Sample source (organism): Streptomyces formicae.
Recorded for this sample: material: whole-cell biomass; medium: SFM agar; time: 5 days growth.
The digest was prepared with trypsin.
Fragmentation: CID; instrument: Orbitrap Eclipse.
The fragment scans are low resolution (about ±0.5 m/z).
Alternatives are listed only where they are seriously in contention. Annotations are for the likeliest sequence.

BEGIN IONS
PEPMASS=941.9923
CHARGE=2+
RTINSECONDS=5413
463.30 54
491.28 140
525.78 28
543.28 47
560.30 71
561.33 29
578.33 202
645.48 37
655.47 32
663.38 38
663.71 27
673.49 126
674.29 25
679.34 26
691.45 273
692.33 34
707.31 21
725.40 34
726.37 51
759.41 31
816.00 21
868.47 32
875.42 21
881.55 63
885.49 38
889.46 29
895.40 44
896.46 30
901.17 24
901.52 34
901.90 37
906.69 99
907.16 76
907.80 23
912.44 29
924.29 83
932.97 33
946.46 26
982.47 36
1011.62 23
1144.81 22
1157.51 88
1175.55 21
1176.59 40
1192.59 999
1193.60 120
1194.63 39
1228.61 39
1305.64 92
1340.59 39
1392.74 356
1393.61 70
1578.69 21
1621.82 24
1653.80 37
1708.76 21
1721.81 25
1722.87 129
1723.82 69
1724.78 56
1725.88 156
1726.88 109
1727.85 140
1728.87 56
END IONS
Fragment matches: a1 463.30, b1 491.28, b2-H2O 560.30, b2 578.33, a3 663.38, b3-H2O 673.49, b3-H2O isotope 674.29, b3 691.45, b3 isotope 692.33, y6 707.31, y8 895.40, y8 isotope 896.46, b5 901.52, precursor-H2O^2+ 932.97, y9 982.47, y11-NH3 1175.55, b8 1176.59, y11 1192.59, y11 isotope 1193.60, y12 1305.64, y13 1392.74, y13 isotope 1393.61, b12 1621.82, b13 1708.76
Likeliest peptide: [+304.2071]-WSIPLSGMTC[+57.0215]AISR
Assignment confidence: 99%
Alternative assignments: -
Calculated mass: 1881.9766 Da
Precursor error: -3.5 ppm
Cleavages seen: 8 of 13
Neutral mass: 1881.970 Da